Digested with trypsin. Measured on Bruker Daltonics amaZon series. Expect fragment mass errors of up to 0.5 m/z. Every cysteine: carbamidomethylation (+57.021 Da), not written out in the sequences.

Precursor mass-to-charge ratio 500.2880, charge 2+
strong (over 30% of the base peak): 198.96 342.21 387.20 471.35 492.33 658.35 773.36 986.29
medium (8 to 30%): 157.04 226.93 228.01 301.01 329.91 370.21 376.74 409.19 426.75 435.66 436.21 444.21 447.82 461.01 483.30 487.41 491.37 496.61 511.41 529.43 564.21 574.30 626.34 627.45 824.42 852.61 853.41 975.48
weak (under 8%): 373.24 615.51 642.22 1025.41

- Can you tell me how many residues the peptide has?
  8 residues in total.

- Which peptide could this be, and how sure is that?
  IIDERPKE
P(correct): 99%

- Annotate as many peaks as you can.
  [(198.96, "a2"), (329.91, "y5^2"), (342.21, "b3"), (373.24, "y3"), (387.20, "y6^2"), (426.75, "b7^2"), (471.35, "b4"), (491.37, "parent-18^2"), (529.43, "y4"), (627.45, "b5"), (658.35, "y5"), (773.36, "y6"), (852.61, "b7")]

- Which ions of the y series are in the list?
  y3, y4, y5 and y6.

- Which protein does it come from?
  Phenylacetate-coenzyme A ligase (dnm_055680, A0A975BPV6), residues 426 to 433.

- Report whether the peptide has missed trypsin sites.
  Missed after K7; count 1.